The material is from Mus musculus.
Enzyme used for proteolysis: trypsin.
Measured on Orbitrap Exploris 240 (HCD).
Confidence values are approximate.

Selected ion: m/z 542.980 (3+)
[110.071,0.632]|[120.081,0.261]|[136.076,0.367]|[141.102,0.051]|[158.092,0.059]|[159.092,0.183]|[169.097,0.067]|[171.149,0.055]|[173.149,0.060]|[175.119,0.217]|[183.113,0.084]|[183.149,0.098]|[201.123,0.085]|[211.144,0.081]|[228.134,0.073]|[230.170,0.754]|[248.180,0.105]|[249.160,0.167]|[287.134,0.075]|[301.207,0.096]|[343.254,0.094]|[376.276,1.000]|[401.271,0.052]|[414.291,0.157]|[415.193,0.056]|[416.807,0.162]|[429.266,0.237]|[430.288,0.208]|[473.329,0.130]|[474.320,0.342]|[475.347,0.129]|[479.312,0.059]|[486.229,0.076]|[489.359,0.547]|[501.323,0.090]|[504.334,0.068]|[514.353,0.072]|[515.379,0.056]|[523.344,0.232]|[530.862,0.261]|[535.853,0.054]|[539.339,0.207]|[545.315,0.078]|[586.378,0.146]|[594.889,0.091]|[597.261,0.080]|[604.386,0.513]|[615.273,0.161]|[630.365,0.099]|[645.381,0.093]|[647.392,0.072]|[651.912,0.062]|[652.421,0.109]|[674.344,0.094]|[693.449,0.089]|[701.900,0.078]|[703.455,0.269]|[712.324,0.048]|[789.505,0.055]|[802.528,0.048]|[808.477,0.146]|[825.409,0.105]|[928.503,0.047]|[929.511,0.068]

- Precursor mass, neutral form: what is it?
  The expression (m/z − 1.00728) × 3 evaluates to 1625.918 Da.

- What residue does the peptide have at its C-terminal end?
  It is lysine (K).

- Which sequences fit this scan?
  TGQQAEPLVVDLK(+229.16)
Estimated confidence: 0.99
Could also be: none found

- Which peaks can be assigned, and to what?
  y1 376.276; y2 489.359; y3 604.386; y4 703.455; y5 802.528; b3 287.134; b4 415.193; b5 486.229; b6 615.273; b7 712.324; b8 825.409; y3-H2O 586.378; b6-H2O 597.261; tag ion 230.170